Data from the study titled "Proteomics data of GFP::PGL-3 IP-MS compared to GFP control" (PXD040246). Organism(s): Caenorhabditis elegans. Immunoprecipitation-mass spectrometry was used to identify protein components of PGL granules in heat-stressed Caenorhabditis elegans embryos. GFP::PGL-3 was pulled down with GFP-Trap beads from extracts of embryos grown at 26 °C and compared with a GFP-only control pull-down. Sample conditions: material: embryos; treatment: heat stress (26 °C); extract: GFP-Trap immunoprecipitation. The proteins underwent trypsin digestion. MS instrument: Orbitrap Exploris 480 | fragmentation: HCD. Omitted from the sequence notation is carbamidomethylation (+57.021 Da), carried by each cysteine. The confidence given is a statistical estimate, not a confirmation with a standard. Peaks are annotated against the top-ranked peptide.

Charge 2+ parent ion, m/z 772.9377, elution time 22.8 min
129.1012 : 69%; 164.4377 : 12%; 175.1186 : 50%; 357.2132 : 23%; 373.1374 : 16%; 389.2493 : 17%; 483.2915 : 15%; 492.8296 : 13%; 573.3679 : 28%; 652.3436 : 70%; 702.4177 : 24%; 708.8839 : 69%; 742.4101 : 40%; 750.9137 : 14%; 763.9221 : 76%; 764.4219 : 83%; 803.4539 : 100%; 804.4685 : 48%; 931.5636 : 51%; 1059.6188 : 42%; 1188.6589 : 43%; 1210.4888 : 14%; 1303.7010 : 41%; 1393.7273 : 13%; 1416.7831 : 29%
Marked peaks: y7 (803.4539) | precursor-NH3^2 (764.4219) | precursor-H2O^2 (763.9221) | y11^2 (652.3436) | y12^2 (708.8839) | y8 (931.5636) | y1 (175.1186) | y10 (1188.6589) | y9 (1059.6188) | y11 (1303.7010) | b6 (742.4101) | y12 (1416.7831) | y5 (573.3679) | y6 (702.4177) | b3 (357.2132) | y3 (389.2493) | DEQ internal (373.1374)
Peptide: KLDEQKTELATLR, near certain
Elemental formula: C66H117N19O23
Precursor error: +2.5 ppm
Intensity explained: 80%
Bonds covered: 10 of 12
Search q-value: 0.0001
From protein: Large ribosomal subunit protein uL29 (rpl-35, P34662)
Location: 20-32
Precursor neutral mass: 1543.861 Da
Residues whose order the peaks leave open: L9-A10, T11-L12